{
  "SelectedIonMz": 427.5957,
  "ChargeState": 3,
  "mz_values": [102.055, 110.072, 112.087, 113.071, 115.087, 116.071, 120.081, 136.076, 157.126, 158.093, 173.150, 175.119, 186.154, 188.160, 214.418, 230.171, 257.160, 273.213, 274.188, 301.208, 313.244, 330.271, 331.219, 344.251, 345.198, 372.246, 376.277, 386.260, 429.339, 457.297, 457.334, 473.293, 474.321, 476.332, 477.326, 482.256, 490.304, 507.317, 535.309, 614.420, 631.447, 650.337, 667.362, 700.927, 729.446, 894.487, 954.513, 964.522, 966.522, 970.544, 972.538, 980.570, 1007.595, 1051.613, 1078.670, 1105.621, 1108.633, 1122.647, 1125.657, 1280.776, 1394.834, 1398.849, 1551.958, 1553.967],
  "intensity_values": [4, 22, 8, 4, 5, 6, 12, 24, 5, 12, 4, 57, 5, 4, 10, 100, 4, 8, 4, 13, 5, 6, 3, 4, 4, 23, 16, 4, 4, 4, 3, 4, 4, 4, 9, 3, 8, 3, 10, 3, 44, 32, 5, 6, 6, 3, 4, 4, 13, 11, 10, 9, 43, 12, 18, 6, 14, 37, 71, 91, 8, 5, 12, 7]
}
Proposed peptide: [TMT6plex]-AAYDK[TMT6plex]VR
Match probability: 99%
Explained intensity: 55%
Protein match: DnaJ homolog subfamily C member 17 (DNAJC17, Q9NVM6)
Protein positions: 70-76
Identified fragments: y1 at 175.12, y2 at 274.19, y3 at 631.45, y6 at 980.57, b1 at 301.21, b2 at 372.25, b3 at 535.31, b4 at 650.34, b5 at 1007.60, y1-NH3 at 158.09, y2-NH3 at 257.16, y3-NH3 at 614.42, y4-NH3 at 729.45, a1 at 273.21, a2 at 344.25, a3 at 507.32, precursor at 1280.78, Imm-R-NH3 at 112.09, Imm-Y at 136.08, tag ion at 230.17

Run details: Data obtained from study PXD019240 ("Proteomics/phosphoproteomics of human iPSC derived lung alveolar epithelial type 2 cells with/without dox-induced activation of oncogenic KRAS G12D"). The sample comes from Homo sapiens. Experimental condition: strain: iPSC line with NKX2-1 GFP and SFTPC tdTomato reporters; material: iPSC-derived alveolar epithelial type 2 cells; genotype: doxycycline-inducible KRAS G12D in AAVS1; extract: whole proteome; tmt mix: doxycycline vs vehicle. Proteolysis was carried out with trypsin. Run on Q Exactive HF-X. The software merged each recognised isotope cluster into one peak at charge 1.